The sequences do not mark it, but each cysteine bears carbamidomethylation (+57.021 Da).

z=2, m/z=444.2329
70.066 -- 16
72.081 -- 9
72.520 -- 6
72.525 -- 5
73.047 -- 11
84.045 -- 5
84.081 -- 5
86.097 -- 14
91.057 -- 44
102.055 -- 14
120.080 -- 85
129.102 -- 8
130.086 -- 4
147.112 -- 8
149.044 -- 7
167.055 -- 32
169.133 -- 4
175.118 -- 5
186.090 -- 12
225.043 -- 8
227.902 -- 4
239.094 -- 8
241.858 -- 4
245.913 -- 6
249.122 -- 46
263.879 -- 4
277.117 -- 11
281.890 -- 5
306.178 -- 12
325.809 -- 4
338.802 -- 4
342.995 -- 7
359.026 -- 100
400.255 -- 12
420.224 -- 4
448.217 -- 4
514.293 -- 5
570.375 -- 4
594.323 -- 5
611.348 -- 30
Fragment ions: {"y1+": 147.112, "y4+": 400.255, "y5+": 514.293, "y6+": 611.348, "y6++": 306.178, "b2+": 277.117, "y1-H2O+": 129.102, "y1-NH3+": 130.086, "y6-NH3+": 594.323, "a2+": 249.122, "imm(P)": 70.066, "imm(V)": 72.081, "imm(E-H2O)": 84.045, "imm(K-NH3)": 84.081, "imm(E)": 102.055, "imm(F)": 120.080}
Call: FEPNGPVK
Reliability: 0.99
Modified residues: none; Calculated monoisotopic mass: 886.4549 Da; Precursor mass error: -4.1 ppm; Share of listed intensity explained: 47%; Backbone bonds with an ion: 4 of 7; Source protein: Vitamin B12-dependent ribonucleotide reductase (nrdJ, A0A0K2GCN6); Protein positions: 1023-1030; Taxon: Nitrospira moscoviensis; Observed mass: 886.451 Da

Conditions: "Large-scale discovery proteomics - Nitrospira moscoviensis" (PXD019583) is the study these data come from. Species of origin: Nitrospira moscoviensis. The protein sample was treated with trypsin for digestion. Data acquired on Q Exactive.